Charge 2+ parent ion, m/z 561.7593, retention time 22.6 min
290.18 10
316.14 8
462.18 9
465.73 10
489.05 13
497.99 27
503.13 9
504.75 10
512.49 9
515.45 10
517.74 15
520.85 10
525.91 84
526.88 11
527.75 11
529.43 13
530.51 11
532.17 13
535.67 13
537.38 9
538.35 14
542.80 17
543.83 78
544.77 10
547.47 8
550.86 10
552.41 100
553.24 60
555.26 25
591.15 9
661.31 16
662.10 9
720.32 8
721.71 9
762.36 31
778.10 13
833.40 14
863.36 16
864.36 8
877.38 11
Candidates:
  AGMTTEEIDR	99%
Molecular formula: C44H75N13O19S | Precursor error: +1.6 ppm | Bonds covered: 6 of 9 | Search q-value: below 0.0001 | Measured neutral mass: 1121.504 Da | Residues the ladder does not order: A1-M3, D9-R10
Peak annotations: 290.18 = y2 | 462.18 = b5 | 532.17 = y4 | 552.41 = prec-H2O^2 | 591.15 = b6 | 661.31 = y5 | 720.32 = b7 | 762.36 = y6 | 833.40 = b8 | 863.36 = y7 | 864.36 = y7 isotope

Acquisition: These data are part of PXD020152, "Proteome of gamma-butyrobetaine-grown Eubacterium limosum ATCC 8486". Species sampled: Eubacterium limosum. The sample: strain: ATCC 8486; genome: CP019962.1; material: cells; treatment: gamma-butyrobetaine as growth substrate; dose: 50 mM; medium: defined anaerobic low salt medium. Proteolysis: trypsin. The spectra were recorded on Orbitrap Fusion. Fragment tolerance: 0.5 m/z.